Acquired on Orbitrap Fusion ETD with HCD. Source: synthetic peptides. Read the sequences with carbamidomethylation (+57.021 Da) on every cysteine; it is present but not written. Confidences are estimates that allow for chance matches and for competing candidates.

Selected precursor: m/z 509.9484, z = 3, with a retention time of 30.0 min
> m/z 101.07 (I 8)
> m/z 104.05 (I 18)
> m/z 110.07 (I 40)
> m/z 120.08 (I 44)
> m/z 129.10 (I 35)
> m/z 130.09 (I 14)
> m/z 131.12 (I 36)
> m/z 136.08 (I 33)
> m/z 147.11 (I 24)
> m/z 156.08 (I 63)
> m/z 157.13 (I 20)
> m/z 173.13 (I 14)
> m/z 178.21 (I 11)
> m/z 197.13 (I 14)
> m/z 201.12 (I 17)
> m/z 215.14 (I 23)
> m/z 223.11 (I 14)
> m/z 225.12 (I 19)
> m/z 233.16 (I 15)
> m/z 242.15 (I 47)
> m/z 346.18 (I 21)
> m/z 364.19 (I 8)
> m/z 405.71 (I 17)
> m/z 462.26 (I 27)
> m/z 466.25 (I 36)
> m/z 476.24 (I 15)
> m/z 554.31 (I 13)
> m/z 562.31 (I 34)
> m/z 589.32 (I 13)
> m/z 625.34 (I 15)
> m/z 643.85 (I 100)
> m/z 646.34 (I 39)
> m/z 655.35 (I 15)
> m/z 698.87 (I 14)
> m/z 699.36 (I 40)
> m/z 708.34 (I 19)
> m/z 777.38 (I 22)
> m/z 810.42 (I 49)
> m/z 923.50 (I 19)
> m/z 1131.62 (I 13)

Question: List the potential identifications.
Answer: IQYSLLGQAKQAAH (prob. 99%)

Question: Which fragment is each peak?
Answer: 101.07 is imm. Q | 110.07 is imm. H | 136.08 is imm. Y | 156.08 is y1 | 173.13 is int(SL-CO) | 201.12 is int(SL) | 225.12 is b2-NH3 | 242.15 is b2 | 346.18 is int(YSL-H2O) | 364.19 is int(YSL) | 405.71 is y8++ | 554.31 is y5 | 562.31 is y11++ | 625.34 is y6 | 643.85 is y12++ | 698.87 is y13-H2O++ | 699.36 is y13-NH3++ | 810.42 is y8 | 923.50 is y9

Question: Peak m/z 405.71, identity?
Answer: m/z: 405.71 | Ion: y8++ | Description: the last 8 residues (GQAKQAAH), charge 2+

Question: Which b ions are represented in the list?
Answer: b2.